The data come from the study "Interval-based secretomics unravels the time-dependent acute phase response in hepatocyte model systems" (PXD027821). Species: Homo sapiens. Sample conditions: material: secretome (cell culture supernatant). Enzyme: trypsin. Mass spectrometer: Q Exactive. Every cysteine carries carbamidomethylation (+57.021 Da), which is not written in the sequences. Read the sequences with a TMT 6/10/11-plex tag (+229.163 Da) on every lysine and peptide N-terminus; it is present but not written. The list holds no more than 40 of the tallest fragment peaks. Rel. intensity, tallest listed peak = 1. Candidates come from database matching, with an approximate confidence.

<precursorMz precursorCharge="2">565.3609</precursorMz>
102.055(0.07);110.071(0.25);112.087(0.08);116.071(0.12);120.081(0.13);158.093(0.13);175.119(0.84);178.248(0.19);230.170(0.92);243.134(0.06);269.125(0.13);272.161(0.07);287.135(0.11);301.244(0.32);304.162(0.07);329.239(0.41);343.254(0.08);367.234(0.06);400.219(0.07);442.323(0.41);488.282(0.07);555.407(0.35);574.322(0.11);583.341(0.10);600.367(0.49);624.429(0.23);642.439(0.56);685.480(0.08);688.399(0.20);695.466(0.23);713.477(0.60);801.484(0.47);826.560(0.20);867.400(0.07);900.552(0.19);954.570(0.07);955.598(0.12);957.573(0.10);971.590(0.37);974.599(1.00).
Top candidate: VLLSALER (confident)
PTMs: only the fixed ones | Chemical formula: C48[13C]4H93N12[15N]O14 | Theoretical neutral mass: 1128.7069 Da | Precursor error: +0.3 ppm | Matched intensity: 66% | Bonds covered: 7 of 7 | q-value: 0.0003 | Protein's organism: Homo sapiens | Measured neutral mass: 1128.707 Da
Interpreted peaks: y1 175.12, y2 304.16, y4 488.28, y6 688.40, y7 801.48, b1 329.24, b2 442.32, b3 555.41, b4 642.44, b5 713.48, b6 826.56, b7 955.60, y1-NH3 158.09, y2-NH3 287.14, y3-NH3 400.22, b4-H2O 624.43, b5-H2O 695.47, a1 301.24, a5 685.48, internal-LE 243.13, internal-LSA 272.16, imm(E) 102.06, imm(R-NH3) 112.09, whole tag 230.17